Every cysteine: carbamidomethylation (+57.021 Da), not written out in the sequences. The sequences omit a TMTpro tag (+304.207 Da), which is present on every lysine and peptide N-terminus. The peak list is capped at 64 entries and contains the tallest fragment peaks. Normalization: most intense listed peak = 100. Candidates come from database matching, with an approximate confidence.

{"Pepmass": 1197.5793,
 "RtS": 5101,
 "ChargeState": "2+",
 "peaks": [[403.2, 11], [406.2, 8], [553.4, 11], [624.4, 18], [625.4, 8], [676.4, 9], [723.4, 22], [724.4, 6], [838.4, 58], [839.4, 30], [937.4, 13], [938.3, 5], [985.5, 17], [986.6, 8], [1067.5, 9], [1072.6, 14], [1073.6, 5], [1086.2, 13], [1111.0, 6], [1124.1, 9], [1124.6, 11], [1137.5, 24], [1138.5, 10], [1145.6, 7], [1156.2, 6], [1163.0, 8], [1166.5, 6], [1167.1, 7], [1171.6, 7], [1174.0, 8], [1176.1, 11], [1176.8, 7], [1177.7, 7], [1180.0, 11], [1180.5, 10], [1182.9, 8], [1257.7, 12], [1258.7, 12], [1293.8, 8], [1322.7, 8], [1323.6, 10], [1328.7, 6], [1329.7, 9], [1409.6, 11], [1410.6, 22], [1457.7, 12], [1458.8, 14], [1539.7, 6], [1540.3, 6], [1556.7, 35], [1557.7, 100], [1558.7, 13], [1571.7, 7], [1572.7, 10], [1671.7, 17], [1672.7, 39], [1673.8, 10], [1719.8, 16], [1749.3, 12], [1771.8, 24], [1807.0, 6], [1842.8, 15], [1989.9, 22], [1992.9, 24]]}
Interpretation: TFAVDFSGQAENFSADDLR - 99%
Modifications: only the fixed ones | Chemical formula: C99[13C]7H157N25[15N]2O36 | Calculated mass: 2393.1460 Da | Share of listed intensity explained: 43% | Cleavages seen: 13 of 18 | From protein: asparagine synthase (glutamine-hydrolyzing) (KY5_0589c, A0A291Q285) | Position in protein: 286-304 | Order not fixed by the main ion series: G8-Q9, S14-D16, D17-R19
Fragment annotation: 403.2 [y3]; 676.4 [y6]; 937.4 [y8]; 1137.5 [y10]; 1322.7 [y12]; 1409.6 [y13]; 1556.7 [y14]; 1671.7 [y15]; 406.2 [b1]; 553.4 [b2]; 624.4 [b3]; 723.4 [b4]; 838.4 [b5]; 985.5 [b6]; 1072.6 [b7]; 1257.7 [b9]; 1328.7 [b10]; 1457.7 [b11]; 1571.7 [b12]; 1539.7 [y14-NH3]; 625.4 [b3 isotope]; 724.4 [b4 isotope]; 839.4 [b5 isotope]; 938.3 [y8 isotope]; 986.6 [b6 isotope]; 1073.6 [b7 isotope]; 1138.5 [y10 isotope]

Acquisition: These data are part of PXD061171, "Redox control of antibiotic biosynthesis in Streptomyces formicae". The sample was taken from Streptomyces formicae. Sample conditions: material: whole-cell biomass; medium: SFM agar; time: 5 days growth. Digestion of the proteins employed trypsin. Note that the data were acquired on Orbitrap Eclipse with CID fragmentation. Fragments were measured at unit resolution, so match them within 0.5 m/z.